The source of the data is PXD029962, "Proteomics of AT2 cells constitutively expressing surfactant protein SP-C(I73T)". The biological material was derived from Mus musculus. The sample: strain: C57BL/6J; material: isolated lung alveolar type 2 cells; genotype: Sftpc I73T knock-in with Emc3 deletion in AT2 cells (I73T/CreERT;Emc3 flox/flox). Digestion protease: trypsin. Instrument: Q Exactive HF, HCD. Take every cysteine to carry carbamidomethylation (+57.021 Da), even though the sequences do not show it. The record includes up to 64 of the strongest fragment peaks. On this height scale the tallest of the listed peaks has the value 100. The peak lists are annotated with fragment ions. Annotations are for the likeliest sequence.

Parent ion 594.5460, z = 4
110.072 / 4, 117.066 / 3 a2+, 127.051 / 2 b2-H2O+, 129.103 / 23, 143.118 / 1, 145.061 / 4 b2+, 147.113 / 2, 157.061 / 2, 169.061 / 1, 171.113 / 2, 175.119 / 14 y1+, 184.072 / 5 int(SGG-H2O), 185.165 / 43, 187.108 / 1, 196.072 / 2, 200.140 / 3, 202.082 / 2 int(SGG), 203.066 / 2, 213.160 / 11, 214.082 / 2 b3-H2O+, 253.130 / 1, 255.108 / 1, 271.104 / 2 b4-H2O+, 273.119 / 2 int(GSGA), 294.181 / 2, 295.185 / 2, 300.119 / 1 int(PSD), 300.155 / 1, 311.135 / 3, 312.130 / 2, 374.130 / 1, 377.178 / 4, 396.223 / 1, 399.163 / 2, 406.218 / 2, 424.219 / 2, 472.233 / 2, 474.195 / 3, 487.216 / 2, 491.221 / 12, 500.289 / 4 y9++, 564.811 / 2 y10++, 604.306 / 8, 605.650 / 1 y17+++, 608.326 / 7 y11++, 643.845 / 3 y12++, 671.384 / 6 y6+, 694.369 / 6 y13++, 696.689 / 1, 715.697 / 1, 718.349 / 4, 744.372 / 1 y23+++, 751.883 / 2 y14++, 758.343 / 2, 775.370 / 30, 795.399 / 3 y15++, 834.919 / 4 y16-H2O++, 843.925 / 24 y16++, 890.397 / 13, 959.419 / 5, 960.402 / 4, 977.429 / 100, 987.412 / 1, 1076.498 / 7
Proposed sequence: GSSGGSGAKPSDTASEATRPATLNR (prob. 0.99)
PTMs: none | Chemical formula: C94H159N33O39 | Precursor mass error: +3.2 ppm | Cleavages seen: 12 of 24 | Protein: Eukaryotic translation initiation factor 4 gamma 1 (Eif4g1, Q6NZJ6) | Location: 1100-1124 | Species: Mus musculus | Measured neutral mass: 2374.155 Da